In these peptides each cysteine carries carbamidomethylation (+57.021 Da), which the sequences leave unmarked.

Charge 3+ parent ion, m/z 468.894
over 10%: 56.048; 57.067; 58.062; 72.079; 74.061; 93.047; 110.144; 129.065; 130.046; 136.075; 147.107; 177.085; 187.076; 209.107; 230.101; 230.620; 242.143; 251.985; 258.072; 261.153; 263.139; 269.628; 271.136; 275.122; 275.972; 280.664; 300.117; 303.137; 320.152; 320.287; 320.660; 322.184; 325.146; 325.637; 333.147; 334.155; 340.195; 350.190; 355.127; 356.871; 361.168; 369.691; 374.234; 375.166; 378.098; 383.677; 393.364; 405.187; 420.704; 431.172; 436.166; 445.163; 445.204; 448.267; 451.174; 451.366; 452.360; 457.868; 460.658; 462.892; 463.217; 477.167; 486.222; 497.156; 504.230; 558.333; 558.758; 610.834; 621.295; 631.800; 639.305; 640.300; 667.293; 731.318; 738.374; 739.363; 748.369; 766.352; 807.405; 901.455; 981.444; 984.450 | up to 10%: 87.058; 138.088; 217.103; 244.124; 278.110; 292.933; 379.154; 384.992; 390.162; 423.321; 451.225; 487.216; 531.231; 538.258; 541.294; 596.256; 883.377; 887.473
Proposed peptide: HHQTYVTNYNK, probability 0.99
Chemical formula: C62H89N19O19; Monoisotopic mass: 1403.6582 Da; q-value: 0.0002; Residues the ladder does not order: Q3-T4
Ion assignments: imm V at 72.079 | y1++ at 74.061 | imm Y at 136.075 | y2-NH3 at 244.124 | y2 at 261.153 | y4++ at 269.628 | b2 at 275.122 | y5++ at 320.152 | b5-H2O++ at 325.146 | b5-NH3++ at 325.637 | b5++ at 334.155 | y6++ at 369.691 | b6-NH3++ at 375.166 | b6++ at 383.677 | y7++ at 451.225 | prec-H2O+++ at 462.892 | prec-NH3+++ at 463.217 | b4-H2O at 486.222 | b4 at 504.230 | y4 at 538.258 | y5-H2O at 621.295 | y5 at 639.305 | b5 at 667.293 | y6 at 738.374 | b6 at 766.352 | y7 at 901.455 | b8 at 981.444

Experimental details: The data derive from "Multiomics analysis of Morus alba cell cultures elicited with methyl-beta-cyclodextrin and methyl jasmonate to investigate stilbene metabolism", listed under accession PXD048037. The sample was sourced from Morus alba. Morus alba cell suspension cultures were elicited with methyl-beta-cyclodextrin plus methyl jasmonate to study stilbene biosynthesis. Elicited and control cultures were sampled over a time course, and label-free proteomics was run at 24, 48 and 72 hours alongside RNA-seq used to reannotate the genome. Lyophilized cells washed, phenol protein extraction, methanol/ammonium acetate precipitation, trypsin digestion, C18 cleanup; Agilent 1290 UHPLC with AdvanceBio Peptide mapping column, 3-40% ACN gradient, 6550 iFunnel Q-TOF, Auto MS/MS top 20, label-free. The proteins were cleaved with trypsin. MS instrument: 6550 iFunnel Q-TOF LC/MS | fragmentation: CID.